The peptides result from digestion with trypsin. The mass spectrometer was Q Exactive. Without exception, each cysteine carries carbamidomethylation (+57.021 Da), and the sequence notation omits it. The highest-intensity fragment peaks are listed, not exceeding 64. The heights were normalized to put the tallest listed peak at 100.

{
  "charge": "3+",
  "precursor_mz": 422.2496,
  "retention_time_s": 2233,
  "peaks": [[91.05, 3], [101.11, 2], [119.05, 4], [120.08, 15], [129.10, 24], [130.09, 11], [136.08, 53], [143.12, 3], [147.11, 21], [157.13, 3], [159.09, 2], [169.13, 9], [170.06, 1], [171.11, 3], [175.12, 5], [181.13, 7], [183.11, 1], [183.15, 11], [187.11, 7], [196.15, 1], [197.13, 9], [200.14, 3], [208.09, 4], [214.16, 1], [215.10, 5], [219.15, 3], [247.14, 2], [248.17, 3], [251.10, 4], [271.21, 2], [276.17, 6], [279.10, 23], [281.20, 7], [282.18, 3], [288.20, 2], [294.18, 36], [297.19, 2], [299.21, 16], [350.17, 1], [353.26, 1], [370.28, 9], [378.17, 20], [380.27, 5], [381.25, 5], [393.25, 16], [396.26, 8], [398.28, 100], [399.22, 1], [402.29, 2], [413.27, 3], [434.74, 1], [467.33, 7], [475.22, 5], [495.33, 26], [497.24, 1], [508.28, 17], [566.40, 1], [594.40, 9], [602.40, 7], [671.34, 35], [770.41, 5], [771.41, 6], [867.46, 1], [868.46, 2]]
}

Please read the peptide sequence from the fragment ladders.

Precursor m/z = 422.2496, charge = 3+, neutral mass = 1263.727 Da.

y ladder, starting at 19.018 for water plus a proton, read from the C-terminus:
y1 147.11: +128.09 = K
y2 294.18: +147.07 = F
y3 393.25: +99.07 = V
y4 508.28: +115.03 = D
y5 671.34: +163.06 = Y
y6 770.41: +99.07 = V
y7 867.46: +97.05 = P
What remains between the final y ion and the whole peptide (MH+)? 397.27 = an unread stretch

b series, read from the N-terminus, beginning at a proton (1.007):
b2 200.14: +199.13 = a mass that would fit A + K
b3 299.21: +99.07 = V
b4 398.28: +99.07 = V
b5 495.33: +97.05 = P
b6 594.40: +99.07 = V

These singly charged ions give only part of the sequence: [gap 199.13]VVPVYDVFK.

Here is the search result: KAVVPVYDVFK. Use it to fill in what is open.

Gap 199.13 -> KA (199.132)
Whole peptide: calculated 1263.723 Da, measured 1263.727.

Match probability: 99%
Assigned peaks: 101.11 (a1); 120.08 (imm. F); 129.10 (y1-H2O); 130.09 (y1-NH3); 136.08 (imm. Y); 143.12 (internal AV-CO); 147.11 (y1); 171.11 (internal AV); 183.11 (b2-NH3); 187.11 (internal DV-CO); 197.13 (y3²⁺); 200.14 (b2); 215.10 (internal DV); 219.15 (internal VF-CO); 247.14 (internal VF); 248.17 (b5²⁺); 251.10 (internal YD-CO); 271.21 (a3); 276.17 (y2-H2O); 279.10 (internal YD); 281.20 (b3-H2O); 282.18 (b3-NH3); 294.18 (y2); 299.21 (b3); 370.28 (a4); 378.17 (internal VYD); 380.27 (b4-H2O); 381.25 (b4-NH3); 393.25 (y3); 398.28 (b4); 467.33 (a5); 475.22 (internal PVYD); 495.33 (b5); 508.28 (y4); 566.40 (a6); 594.40 (b6); 671.34 (y5); 770.41 (y6); 867.46 (y7)